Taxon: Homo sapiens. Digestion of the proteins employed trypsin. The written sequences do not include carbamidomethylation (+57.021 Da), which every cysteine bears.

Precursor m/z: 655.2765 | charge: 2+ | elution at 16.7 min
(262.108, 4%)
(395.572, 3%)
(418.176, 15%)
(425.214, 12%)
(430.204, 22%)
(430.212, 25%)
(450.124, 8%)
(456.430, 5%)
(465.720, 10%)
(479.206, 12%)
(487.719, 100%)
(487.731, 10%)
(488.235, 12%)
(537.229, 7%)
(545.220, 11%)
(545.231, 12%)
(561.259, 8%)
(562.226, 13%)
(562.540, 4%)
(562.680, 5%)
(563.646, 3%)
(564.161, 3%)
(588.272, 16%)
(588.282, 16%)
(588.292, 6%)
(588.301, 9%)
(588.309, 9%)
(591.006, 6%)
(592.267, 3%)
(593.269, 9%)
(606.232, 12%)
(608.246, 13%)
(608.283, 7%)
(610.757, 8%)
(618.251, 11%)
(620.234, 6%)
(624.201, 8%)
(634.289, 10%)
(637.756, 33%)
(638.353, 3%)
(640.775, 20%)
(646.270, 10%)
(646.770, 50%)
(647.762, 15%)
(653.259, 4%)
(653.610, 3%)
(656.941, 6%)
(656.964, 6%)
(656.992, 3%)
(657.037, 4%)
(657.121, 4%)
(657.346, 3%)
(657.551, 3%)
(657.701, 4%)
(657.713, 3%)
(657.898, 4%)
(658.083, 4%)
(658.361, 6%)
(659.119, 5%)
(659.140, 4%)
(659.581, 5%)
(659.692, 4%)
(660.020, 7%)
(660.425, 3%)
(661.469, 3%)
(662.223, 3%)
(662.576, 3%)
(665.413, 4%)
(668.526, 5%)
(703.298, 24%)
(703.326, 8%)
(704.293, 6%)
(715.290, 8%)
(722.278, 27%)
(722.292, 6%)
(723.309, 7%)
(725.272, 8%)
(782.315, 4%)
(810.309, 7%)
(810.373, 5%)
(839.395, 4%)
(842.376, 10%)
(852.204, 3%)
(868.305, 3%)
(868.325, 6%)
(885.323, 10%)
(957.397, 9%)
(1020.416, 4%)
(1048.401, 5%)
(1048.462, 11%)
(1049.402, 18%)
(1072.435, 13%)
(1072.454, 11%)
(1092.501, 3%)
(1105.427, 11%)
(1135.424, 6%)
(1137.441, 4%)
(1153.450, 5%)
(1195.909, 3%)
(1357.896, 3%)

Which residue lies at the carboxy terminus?
Residue: arginine (R).

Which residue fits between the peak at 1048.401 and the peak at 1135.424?
Gap of 87.023 observed, consistent with residue mass 87.032 for serine (S).

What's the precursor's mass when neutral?
With 1.00728 as the proton mass, (m/z − 1.00728) × 2 = 1308.538 Da.

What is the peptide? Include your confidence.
{"GYDDRDYYSR": "99%"}

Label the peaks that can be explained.
- 425.214: y3
- 430.204: y6(2+)
- 479.206: y7-NH3(2+)
- 487.719: y7(2+)
- 545.231: y8(2+)
- 588.282: y4
- 618.251: y9-NH3(2+)
- 646.270: precursor-H2O(2+)
- 646.770: precursor-NH3(2+)
- 703.298: y5
- 722.278: b6
- 842.376: y6-NH3
- 868.305: b7-NH3
- 885.323: b7
- 957.397: y7-NH3
- 1048.401: b8
- 1072.435: y8-NH3
- 1135.424: b9